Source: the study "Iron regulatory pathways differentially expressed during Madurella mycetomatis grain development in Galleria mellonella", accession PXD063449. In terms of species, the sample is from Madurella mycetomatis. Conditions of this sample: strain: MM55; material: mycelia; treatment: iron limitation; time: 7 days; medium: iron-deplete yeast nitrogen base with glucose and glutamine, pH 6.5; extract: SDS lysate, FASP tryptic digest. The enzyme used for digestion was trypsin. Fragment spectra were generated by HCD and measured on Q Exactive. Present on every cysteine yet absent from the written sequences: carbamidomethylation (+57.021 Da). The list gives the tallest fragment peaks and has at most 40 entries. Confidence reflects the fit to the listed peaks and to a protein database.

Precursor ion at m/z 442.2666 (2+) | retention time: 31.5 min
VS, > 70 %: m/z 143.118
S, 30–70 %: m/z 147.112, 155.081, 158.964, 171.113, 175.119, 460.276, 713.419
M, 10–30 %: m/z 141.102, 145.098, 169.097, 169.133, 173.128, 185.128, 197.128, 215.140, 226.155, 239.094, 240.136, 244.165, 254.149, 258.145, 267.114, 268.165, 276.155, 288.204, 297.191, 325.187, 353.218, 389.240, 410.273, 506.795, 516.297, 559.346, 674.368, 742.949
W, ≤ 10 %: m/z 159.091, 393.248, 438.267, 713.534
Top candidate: GLGPVALEK
Certainty: firm
PTMs: none | Molecular formula: C40H70N10O12 | Calculated monoisotopic mass: 882.5175 Da | Precursor mass error: +1.3 ppm | Source protein: H/ACA ribonucleoprotein complex subunit CBF5 (MMYC01_200380, A0A175WHI7) | Location: 366-374 | Species: Madurella mycetomatis | Residues whose order the peaks leave open: G1-L2, G3-P4
Assignments: [(147.112, "y1"), (276.155, "y2"), (389.240, "y3"), (460.276, "y4"), (559.346, "y5"), (713.419, "y7"), (171.113, "b2"), (325.187, "b4"), (258.145, "y2-H2O"), (143.118, "a2"), (297.191, "a4"), (254.149, "internal GPV"), (268.165, "internal LGP")]